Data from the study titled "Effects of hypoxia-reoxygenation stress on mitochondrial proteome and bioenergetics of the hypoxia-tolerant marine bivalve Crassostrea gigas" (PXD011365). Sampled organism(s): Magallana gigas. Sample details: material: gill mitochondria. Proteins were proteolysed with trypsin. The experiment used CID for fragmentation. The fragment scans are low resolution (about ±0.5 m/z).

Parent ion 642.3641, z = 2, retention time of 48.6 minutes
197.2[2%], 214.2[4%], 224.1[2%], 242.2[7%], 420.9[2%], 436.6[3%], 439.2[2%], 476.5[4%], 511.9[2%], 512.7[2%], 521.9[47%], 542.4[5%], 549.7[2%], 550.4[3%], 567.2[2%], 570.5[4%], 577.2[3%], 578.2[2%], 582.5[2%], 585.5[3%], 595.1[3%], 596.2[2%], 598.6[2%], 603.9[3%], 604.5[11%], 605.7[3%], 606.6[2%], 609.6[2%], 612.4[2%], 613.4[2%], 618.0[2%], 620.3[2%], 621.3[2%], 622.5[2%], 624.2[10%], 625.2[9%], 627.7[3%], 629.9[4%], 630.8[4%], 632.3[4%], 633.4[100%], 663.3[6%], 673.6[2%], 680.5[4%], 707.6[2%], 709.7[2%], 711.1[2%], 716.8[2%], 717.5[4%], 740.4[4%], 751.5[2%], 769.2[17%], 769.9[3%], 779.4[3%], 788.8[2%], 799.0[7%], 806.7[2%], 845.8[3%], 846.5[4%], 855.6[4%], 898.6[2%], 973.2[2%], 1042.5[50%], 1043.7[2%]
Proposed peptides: {"QIPVEIQSIEK": 0.99}
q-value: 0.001
Observed mass: 1282.714 Da
Order not fixed by the main ion series: Q1-I2, P3-V4, S8-K11
Peaks accounted for: prec-H2O++ = 633.4, y9 = 1042.5, y9++ = 521.9, y5 = 604.5, b2 = 242.2, y7 = 846.5, y6 = 717.5, a2 = 214.2, y4 = 476.5, b6 = 680.5, b5-NH3 = 550.4, y5 M+1 = 605.7, y9 M+1 = 1043.7